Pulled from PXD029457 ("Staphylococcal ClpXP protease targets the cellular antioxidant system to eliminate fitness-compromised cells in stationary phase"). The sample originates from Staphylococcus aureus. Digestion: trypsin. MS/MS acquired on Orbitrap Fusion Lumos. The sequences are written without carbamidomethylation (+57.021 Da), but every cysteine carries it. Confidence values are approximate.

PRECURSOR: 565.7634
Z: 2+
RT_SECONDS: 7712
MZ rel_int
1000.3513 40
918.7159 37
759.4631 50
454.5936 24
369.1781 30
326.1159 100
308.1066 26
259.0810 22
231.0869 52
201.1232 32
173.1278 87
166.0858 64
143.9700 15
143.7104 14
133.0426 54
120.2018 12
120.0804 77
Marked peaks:
mz,ion
166.0858,y1
326.1159,y2
201.1232,b2
308.1066,y2-H2O
369.1781,b4-H2O
173.1278,a2
120.0804,immonium F
133.0426,immonium C(cam)
Proposed peptide: SLADFASLCF
Conf.: medium